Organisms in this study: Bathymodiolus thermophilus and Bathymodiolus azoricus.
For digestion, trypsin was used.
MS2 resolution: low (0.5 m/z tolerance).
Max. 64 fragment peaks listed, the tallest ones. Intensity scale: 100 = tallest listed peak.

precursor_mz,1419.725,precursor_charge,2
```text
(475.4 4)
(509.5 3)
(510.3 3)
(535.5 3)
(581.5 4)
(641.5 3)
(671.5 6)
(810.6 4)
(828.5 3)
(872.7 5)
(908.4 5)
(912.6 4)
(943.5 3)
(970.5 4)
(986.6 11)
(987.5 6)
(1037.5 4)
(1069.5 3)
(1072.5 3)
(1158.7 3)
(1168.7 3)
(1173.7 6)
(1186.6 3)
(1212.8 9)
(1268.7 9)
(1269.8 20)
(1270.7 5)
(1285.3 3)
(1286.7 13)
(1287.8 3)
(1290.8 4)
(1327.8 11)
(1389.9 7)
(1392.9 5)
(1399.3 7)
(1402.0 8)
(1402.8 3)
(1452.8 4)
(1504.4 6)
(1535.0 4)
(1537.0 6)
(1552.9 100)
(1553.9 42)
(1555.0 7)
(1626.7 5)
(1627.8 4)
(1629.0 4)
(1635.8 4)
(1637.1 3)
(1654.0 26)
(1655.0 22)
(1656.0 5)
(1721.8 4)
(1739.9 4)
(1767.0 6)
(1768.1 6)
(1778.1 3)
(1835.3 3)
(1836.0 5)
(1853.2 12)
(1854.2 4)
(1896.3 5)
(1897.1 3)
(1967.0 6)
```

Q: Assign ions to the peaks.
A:
  475.4 y5
  671.5 y7
  872.7 y9
  986.6 y10
  1212.8 y12
  1327.8 y13
  1552.9 y15
  1654.0 y16
  1767.0 y17
  828.5 b8
  943.5 b9
  1072.5 b10
  1286.7 b12
  1739.9 b16
  1853.2 b17
  1967.0 b18
  1535.0 y15-H2O
  509.5 b5-H2O
  581.5 b6-NH3
  810.6 b8-H2O
  1168.7 b11-NH3
  1268.7 b12-H2O
  1269.8 b12-NH3
  1836.0 b17-NH3
  987.5 y10 M+1
  1270.7 b12-NH3 M+1
  1287.8 b12 M+1
  1553.9 y15 M+1
  1655.0 y16 M+1
  1768.1 y17 M+1
  1854.2 b17 M+1

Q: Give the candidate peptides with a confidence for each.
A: EGLNLAETDELTPQDLINSNPVSAAVK
Assignment confidence: 0.99

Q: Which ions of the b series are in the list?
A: b8, b9, b10, b12, b16, b17 and b18.

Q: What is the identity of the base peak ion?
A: Ion y15 is the peak at m/z 1552.9: the last 15 residues (PQDLINSNPVSAAVK), charge 1+.

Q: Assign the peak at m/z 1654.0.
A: The ion at m/z 1654.0 is y16, corresponding to the last 16 residues (TPQDLINSNPVSAAVK), charge 1+.